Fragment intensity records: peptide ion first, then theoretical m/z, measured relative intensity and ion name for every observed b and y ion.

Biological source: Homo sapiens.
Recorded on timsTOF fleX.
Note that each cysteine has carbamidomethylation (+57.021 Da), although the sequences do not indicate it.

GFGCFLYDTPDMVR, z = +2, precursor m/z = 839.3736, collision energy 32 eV
```
274.19/57% y_2
405.23/48% y_3
422.15/42% b_4
520.25/44% y_4
569.22/14% b_5
617.31/61% y_5
682.30/39% b_6
718.36/97% y_6
833.38/100% y_7
845.37/53% b_7
960.39/35% b_8
996.45/52% y_8
1061.44/54% b_9
1109.53/75% y_9
1256.60/7% y_10
1273.52/26% b_11
```

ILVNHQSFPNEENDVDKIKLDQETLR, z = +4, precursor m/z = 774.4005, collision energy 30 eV
```
288.20/57% y_2
389.25/22% y_3
396.72/92% b_7^2
437.74/54% y_7^2
470.26/40% b_8^2
518.78/59% b_9^2
558.32/81% y_9^2
575.80/84% b_10^2
577.35/62% b_5
622.37/56% y_10^2
640.33/40% b_11^2
646.35/65% y_5
679.89/62% y_11^2
704.85/71% b_12^2
705.40/9% b_6
729.42/87% y_12^2
761.38/53% y_6
786.93/48% y_13^2
792.44/31% b_7
819.38/20% b_14^2
843.95/45% y_14^2
874.46/56% y_7
908.48/96% y_15^2
926.43/68% b_16^2
939.50/50% b_8
973.00/70% y_16^2
1002.56/59% y_8
1030.02/100% y_17^2
1078.55/71% y_18^2
1279.64/19% b_11
1358.76/53% y_11
```

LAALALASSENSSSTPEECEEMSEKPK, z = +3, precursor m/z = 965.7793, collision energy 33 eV
```
553.37/62% b_6
624.41/100% b_7
984.91/67% y_17^2
1092.95/95% y_19^2
1171.98/9% y_21^2
1215.62/37% b_13
```

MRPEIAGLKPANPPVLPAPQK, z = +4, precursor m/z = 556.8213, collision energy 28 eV
```
372.22/48% y_3
443.26/51% y_4
540.31/73% y_5
627.33/82% b_5
639.85/99% b_12^2
653.40/36% y_6
698.37/52% b_6
735.45/64% y_14^2
755.39/10% b_7
786.44/64% b_15^2
849.52/87% y_8
868.47/100% b_8
1278.70/56% b_12
```

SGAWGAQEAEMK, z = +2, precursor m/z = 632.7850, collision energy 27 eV
```
278.15/44% y_2
402.18/29% b_4
407.20/60% y_3
530.24/59% b_6
607.28/39% y_5
658.29/53% b_7
735.33/42% y_6
806.37/32% y_7
858.37/27% b_9
863.39/100% y_8
987.42/32% b_10
1049.47/29% y_9
```

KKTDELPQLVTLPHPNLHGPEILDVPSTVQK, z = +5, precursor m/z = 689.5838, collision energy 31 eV
```
330.19/53% y_6^2
358.20/81% b_6^2
358.24/21% b_3
379.72/40% y_7^2
406.73/51% b_7^2
470.76/48% b_8^2
473.27/23% b_4
527.30/47% b_9^2
562.32/19% y_5
576.83/51% b_10^2
602.31/37% b_5
659.37/100% y_6
683.90/54% b_12^2
691.88/14% y_13^2
715.40/64% b_6
732.43/28% b_13^2
758.44/4% y_7
760.41/27% y_14^2
816.95/22% y_15^2
873.47/40% y_8
873.97/23% y_16^2
906.50/4% b_16^2
922.50/29% y_17^2
940.51/9% b_8
963.05/26% b_17^2
986.55/33% y_9
1031.58/37% b_18^2
1039.56/33% y_19^2
1096.10/9% y_20^2
1228.68/36% y_11
1253.71/18% b_11
1325.73/28% y_12
```

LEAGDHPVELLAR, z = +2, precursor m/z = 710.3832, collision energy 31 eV
```
246.16/13% y_2
314.17/24% b_3
359.24/17% y_3
472.32/10% y_4
486.22/28% b_5
601.37/17% y_5
623.28/23% b_6
700.44/8% y_6
720.33/13% b_7
797.49/100% y_7
819.40/18% b_8
934.55/13% y_8
948.44/13% b_9
1049.57/14% y_9
1061.53/11% b_10
1106.60/20% y_10
1174.61/24% b_11
1177.63/16% y_11
1245.65/17% b_12
1306.68/14% y_12
```

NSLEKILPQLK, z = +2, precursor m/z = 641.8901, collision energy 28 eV
```
202.08/69% b_2
260.20/38% y_2
315.17/83% b_3
968.61/100% y_8
1023.58/37% b_9
1081.70/56% y_9
1136.67/28% b_10
```

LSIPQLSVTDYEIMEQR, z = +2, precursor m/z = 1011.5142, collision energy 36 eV
```
432.22/66% y_3
539.32/48% b_5
563.26/51% y_4
652.40/9% b_6
676.34/70% y_5
739.43/60% b_7
805.39/69% y_6
838.50/47% b_8
968.45/100% y_7
1083.48/24% y_8
1184.53/39% y_9
1370.63/50% y_11
1459.77/74% b_13
```